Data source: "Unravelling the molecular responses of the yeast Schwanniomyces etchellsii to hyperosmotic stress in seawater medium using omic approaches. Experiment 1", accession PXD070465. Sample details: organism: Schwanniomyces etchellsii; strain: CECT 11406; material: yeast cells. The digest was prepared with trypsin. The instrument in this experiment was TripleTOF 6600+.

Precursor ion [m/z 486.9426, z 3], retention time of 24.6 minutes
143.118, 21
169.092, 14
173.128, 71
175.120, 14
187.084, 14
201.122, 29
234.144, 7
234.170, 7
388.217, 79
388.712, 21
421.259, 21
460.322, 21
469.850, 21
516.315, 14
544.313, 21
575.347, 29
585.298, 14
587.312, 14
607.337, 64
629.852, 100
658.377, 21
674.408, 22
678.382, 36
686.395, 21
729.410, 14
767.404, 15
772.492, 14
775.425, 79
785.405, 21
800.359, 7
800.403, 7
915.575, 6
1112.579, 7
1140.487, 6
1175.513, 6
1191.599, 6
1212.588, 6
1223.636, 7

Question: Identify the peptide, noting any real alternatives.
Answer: SLDNNKLVDLLSK
Est. probability: 0.99

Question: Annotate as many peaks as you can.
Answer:
234.144 → y2
575.347 → y5
674.408 → y6
915.575 → y8
629.852 → y11 2+
686.395 → y12 2+
201.122 → b2
785.405 → b7
1112.579 → b10
767.404 → b7-H2O
173.128 → a2

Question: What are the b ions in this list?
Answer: b2, b7 and b10.

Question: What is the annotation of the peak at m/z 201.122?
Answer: For m/z 201.122, the assignment is b2: the first 2 residues (SL), charge 1+.

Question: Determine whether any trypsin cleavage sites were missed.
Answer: 1, after K6.